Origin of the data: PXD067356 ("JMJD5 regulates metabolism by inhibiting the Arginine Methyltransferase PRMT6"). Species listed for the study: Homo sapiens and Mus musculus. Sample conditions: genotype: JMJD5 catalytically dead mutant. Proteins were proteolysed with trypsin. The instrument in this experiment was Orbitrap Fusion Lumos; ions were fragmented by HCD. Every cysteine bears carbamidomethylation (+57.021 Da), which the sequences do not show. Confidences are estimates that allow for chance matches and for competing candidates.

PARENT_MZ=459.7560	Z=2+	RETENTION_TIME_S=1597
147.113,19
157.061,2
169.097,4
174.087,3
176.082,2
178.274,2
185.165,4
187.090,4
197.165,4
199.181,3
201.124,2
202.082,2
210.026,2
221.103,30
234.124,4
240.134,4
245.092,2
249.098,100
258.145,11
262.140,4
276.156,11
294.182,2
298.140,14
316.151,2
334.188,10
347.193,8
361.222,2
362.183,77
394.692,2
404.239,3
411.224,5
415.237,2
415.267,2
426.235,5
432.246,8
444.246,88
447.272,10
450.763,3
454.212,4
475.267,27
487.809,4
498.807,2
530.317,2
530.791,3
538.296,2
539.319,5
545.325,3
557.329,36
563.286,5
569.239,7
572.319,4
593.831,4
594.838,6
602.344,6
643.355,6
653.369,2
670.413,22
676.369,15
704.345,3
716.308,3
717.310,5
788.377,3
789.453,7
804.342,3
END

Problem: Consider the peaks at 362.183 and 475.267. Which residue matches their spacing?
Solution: The separation is 113.084, consistent with leucine or isoleucine (L/I) at residue mass 113.084.

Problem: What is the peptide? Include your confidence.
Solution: [Gln->pyro-Glu]-QHILPAEK (0.99)

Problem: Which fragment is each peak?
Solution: y1 147.11; y2 276.16; y3 347.19; y4 444.25; y5 557.33; y6 670.41; y7^2+ 404.24; b2 249.10; b3 362.18; b4 475.27; b5 572.32; b6 643.36; y2-18 258.15; y4-18 426.24; y5-18 539.32; a2 221.10; a3 334.19; a4 447.27; int PA 169.10; int PAE 298.14; int LPAE 411.22

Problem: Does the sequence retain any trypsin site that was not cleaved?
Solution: Missed sites: 0.

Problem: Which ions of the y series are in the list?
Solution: y1, y2, y3, y4, y5, y6 and y7.

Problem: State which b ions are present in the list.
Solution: b2, b3, b4, b5 and b6.

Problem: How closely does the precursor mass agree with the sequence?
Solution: Using the theoretical m/z of 459.7558, one obtains an error of +0.4 ppm.